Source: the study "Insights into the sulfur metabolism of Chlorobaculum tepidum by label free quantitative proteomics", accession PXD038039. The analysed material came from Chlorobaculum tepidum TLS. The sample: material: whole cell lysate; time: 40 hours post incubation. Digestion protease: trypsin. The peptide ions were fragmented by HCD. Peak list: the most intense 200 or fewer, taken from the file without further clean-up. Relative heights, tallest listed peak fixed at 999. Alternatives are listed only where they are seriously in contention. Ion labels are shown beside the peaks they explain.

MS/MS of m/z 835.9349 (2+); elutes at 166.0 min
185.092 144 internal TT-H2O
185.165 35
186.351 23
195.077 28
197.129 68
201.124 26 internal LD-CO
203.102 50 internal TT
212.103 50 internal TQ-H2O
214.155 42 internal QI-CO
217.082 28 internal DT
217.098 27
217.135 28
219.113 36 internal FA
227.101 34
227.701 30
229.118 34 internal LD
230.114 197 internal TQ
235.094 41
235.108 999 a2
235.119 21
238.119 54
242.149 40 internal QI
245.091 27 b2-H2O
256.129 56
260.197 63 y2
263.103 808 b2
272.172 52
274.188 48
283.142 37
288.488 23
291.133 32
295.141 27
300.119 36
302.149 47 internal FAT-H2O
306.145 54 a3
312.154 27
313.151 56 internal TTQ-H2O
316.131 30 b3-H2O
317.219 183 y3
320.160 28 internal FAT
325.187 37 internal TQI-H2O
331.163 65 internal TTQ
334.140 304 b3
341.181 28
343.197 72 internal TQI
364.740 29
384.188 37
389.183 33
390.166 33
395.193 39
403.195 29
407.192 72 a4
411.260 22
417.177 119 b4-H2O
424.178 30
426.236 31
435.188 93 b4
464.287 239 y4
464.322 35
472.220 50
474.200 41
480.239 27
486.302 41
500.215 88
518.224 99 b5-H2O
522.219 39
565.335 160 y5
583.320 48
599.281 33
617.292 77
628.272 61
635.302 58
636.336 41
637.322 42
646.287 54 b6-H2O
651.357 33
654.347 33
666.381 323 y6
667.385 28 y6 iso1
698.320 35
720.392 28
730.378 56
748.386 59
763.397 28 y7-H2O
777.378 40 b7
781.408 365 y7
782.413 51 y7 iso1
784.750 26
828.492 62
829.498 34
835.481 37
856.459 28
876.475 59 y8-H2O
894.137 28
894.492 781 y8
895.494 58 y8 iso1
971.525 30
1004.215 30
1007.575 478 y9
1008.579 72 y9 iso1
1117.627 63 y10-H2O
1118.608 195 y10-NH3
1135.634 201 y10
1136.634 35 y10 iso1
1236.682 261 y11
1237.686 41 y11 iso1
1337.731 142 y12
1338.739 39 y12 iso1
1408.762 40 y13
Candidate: DFATTQILDTTFGIK
Reliability: 0.99
Other contenders: none
Modifications: none; Formula: C76H119N17O25; Calculated mass: 1669.8563 Da; Error: -0.6 ppm; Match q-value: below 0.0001; Neutral mass: 1669.855 Da; Residues whose order the peaks leave open: D1-F2, I14-K15